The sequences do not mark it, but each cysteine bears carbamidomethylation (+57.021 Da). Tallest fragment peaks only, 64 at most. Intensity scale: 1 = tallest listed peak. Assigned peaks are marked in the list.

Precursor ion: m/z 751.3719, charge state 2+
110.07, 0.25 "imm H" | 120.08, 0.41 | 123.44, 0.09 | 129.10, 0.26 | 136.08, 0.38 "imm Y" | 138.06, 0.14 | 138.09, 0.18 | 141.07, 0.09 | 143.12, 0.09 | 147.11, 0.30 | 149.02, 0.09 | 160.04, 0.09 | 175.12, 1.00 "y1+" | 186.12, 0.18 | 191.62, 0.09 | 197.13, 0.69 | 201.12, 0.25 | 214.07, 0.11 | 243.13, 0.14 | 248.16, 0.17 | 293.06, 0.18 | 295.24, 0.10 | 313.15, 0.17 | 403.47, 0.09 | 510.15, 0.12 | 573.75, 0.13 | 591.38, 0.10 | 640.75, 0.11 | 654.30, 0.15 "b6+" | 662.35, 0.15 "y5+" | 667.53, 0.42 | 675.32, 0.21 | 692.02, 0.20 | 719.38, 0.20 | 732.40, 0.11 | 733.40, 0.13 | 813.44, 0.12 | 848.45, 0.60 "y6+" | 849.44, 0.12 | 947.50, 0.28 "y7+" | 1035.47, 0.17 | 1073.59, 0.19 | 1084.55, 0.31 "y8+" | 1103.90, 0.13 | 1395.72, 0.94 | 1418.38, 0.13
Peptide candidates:
1. GM[Oxidation]NVHVWLNPYR: 90%
Formula: C68H100N20O17S
Precursor error: -0.2 ppm
Explained intensity: 29%
Bonds covered: 5 of 11
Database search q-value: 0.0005
Measured neutral mass: 1500.729 Da

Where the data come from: Source species: Flavobacterium johnsoniae. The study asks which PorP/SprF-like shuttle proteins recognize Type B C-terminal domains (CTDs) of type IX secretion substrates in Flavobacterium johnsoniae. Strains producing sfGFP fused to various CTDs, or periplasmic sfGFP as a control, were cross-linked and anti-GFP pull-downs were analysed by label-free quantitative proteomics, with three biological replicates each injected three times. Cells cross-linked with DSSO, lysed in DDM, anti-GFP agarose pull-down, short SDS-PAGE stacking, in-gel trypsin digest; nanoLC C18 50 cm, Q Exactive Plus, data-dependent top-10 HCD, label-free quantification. Recorded for this sample: strain: CJ1827 (streptomycin-resistant derivative of ATCC 17061); material: cell lysate; medium: Casitone Yeast Extract (CYE); extract: anti-GFP co-immunoprecipitation after DSSO cross-linking. The proteins underwent trypsin digestion. The instrument used was Q Exactive Plus. The software merged each recognised isotope cluster into one peak at charge 1.